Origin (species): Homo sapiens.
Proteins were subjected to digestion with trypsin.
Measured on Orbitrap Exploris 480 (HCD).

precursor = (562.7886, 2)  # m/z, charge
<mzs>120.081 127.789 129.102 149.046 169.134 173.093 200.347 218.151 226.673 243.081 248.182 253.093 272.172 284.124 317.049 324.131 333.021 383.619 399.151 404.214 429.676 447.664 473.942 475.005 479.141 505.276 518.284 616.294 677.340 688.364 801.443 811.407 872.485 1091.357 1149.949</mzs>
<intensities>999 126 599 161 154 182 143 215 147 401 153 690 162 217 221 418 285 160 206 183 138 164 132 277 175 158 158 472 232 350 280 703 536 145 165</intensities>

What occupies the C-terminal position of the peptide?
Arginine (R)

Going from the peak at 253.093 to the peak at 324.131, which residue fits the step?
The gap is 71.038, which matches alanine (A), residue mass 71.037.

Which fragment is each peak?
272.17 = y2 +PR, 688.36 = y6, 801.44 = y7 +I, 872.49 = y8 +A, 505.28 = y9^2 +H, 253.09 = b2 +DH, 324.13 = b3 +A

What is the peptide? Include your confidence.
DHAISLSEPR (prob. 99%)

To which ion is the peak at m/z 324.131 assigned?
m/z 324.131 = b3; the first 3 residues (DHA), charge 1+.

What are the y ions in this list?
y2, y6, y7, y8 and y9.